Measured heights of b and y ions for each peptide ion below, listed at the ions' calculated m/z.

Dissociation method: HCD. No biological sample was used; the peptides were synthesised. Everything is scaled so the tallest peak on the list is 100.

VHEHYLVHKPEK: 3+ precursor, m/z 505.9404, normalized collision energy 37
147.113	24	y1
237.135	85	b2
252.122	4	b4²⁺
276.155	10	y2
319.685	17	y5²⁺
333.653	13	b5²⁺
366.177	23	b3
369.219	6	y6²⁺
373.208	100	y3
390.195	8	b6²⁺
425.761	1	y7²⁺
501.303	27	y4
503.236	31	b4
507.293	2	y8²⁺
572.307	3	b9²⁺
575.822	9	y9²⁺
638.362	18	y5
640.343	6	y10²⁺
666.299	20	b5
708.873	3	y11²⁺
737.430	15	y6
779.383	21	b6
850.515	7	y7
878.452	6	b7
1013.578	7	y8
1015.511	1	b8
1150.637	1	y9

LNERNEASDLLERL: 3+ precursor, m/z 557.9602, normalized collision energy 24
132.102	3	y1
228.134	15	b2
265.668	5	y4²⁺
288.203	9	y2
314.164	1	b5²⁺
322.211	9	y5²⁺
357.177	2	b3
378.685	14	b6²⁺
379.724	2	y6²⁺
414.204	29	b7²⁺
417.246	64	y3
423.240	8	y7²⁺
457.720	8	b8²⁺
513.278	2	b4
515.233	43	b9²⁺
530.330	100	y4
571.775	14	b10²⁺
627.321	2	b5
628.318	4	b11²⁺
643.414	29	y5
658.352	4	y11²⁺
722.873	8	y12²⁺
756.363	10	b6
758.441	24	y6
770.889	2	b13²⁺
779.895	5	y13²⁺
827.401	13	b7
845.473	37	y7
914.433	4	b8
916.510	3	y8
1029.460	17	b9
1142.544	3	b10

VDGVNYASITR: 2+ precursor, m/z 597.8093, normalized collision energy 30
175.119	4	y1
215.103	20	b2
272.124	44	b3
276.167	7	y2
371.193	6	b4
389.251	6	y3
476.283	23	y4
485.235	4	b5
547.320	46	y5
648.299	3	b6
710.383	36	y6
824.426	100	y7
923.495	6	y8
980.516	30	y9
1095.543	18	y10

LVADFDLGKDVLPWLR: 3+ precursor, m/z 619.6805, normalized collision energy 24
213.160	16	b2
284.197	2	b3
286.171	4	y4²⁺
399.224	1	b4
537.777	2	b10²⁺
571.335	14	y4
587.311	2	b11²⁺
598.861	2	y10²⁺
643.853	2	b12²⁺
656.375	1	y11²⁺
684.419	3	y5
729.909	5	y12²⁺
787.422	7	y13²⁺
822.941	100	y14²⁺
872.475	10	y15²⁺
898.515	1	y7
1074.547	3	b10
1173.615	3	b11

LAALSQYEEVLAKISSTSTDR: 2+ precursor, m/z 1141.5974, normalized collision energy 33
175.119	51	y1
185.128	51	b2
256.166	96	b3
369.250	17	b4
478.226	8	y4
579.273	10	y5
584.340	10	b6
666.305	26	y6
747.404	11	b7
753.337	84	y7
849.931	9	y15²⁺
866.421	67	y8
876.446	13	b8
957.476	21	y17²⁺
994.516	66	y9
1005.489	8	b9
1014.018	22	y18²⁺
1049.537	16	y19²⁺
1065.553	88	y10
1085.055	7	y20²⁺
1104.557	18	b10
1178.638	100	y11
1277.706	46	y12
1406.749	49	y13
1529.857	16	b14
1535.791	53	y14
1698.854	39	y15
1826.913	11	y16
1913.945	21	y17

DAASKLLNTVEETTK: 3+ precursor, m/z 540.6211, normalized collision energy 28
147.113	3	y1
187.071	52	b2
248.160	3	y2
258.108	10	b3
345.140	2	b4
349.208	5	y3
353.685	3	y6²⁺
404.208	3	y7²⁺
407.227	1	b8²⁺
457.751	5	b9²⁺
461.230	1	y8²⁺
473.235	2	b5
478.251	8	y4
586.320	5	b6
607.293	54	y5
638.361	8	y11²⁺
681.877	35	y12²⁺
699.404	7	b7
706.362	19	y6
717.396	100	y13²⁺
752.914	2	y14²⁺
807.409	11	y7
813.446	6	b8
914.494	5	b9
921.452	9	y8
1034.536	5	y9
1147.620	4	y10

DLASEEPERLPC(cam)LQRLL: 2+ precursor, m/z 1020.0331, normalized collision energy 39
132.102	10	y1
229.118	100	b2
300.155	47	b3
387.187	18	b4
401.287	10	y3
529.346	11	y4
584.853	24	y9²⁺
642.430	11	y5
697.900	61	y11²⁺
762.422	18	y12²⁺
870.459	10	y14²⁺
897.944	17	b15²⁺
899.513	85	y7
905.978	24	y15²⁺
962.520	53	y16²⁺
1012.597	24	y8
1027.469	16	b9